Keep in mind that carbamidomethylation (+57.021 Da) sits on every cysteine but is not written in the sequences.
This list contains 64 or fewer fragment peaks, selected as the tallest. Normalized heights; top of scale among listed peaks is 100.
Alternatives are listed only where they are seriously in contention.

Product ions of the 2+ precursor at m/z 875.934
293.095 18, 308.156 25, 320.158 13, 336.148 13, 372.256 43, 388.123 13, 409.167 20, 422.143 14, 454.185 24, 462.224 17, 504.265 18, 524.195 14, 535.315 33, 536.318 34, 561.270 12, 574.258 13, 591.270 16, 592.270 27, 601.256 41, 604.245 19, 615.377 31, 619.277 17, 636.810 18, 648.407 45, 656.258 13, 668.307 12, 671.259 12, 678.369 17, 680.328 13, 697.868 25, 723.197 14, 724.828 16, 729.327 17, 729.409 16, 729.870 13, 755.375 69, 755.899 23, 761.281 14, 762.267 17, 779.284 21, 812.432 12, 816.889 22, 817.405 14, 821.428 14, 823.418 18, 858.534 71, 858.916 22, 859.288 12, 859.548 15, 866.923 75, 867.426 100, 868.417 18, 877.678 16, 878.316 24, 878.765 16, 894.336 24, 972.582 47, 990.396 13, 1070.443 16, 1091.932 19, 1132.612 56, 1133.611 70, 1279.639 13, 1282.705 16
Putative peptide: ELDNFCNPIIYKPK
Confidence: very high
Monoisotopic mass: 1749.8760 Da
Order not fixed by the main ion series: E1-F5, K12-K14
Annotation:
372.256 y3
454.185 b4-H2O
535.315 y4
591.270 a5
601.256 b5-H2O
619.277 b5
648.407 y5
761.281 b6-H2O
762.267 b6-NH3
779.284 b6
858.534 y7
866.923 parent-H2O++
867.426 parent-NH3++
972.582 y8
990.396 b8
1132.612 y9
1133.611 y9 isotope

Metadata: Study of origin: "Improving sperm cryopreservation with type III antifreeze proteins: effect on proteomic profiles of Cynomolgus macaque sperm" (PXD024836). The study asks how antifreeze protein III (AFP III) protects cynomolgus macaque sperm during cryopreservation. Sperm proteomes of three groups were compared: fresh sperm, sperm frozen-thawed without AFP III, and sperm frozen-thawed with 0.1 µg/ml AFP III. The sample: organism: Macaca fascicularis; material: sperm. Protease: trypsin. The instrument in this experiment was timsTOF Pro.